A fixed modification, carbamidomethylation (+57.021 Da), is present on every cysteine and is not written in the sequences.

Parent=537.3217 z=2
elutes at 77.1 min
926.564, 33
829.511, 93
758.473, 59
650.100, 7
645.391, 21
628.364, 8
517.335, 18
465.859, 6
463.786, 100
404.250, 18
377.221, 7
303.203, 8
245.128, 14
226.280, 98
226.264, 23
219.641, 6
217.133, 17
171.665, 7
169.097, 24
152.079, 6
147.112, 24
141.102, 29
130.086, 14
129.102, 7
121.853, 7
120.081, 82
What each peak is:
  147.112 y1
  303.203 y3
  404.250 y4
  517.335 y5
  645.391 y6
  758.473 y7
  829.511 y8
  926.564 y9
  463.786 y9++
  245.128 b2
  129.102 y1-H2O
  130.086 y1-NH3
  628.364 y6-NH3
  217.133 a2
  141.102 internal PA-CO
  169.097 internal PA
  120.081 immonium F
Rank 1: FPALQLTGVK
Confidence: very strong, 99%
Not ruled out: none close
Chemical formula: C51H84N12O13; Calculated monoisotopic mass: 1072.6281 Da; Error: +0.7 ppm; Share of listed intensity explained: 77%; Backbone bonds with an ion: 8 of 9; Taxon: Chlamydomonas reinhardtii

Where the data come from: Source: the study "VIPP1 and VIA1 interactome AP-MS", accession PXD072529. The study covers Synechocystis sp. PCC 6803 and Chlamydomonas reinhardtii. The peptides result from digestion with trypsin. Fragmentation: HCD.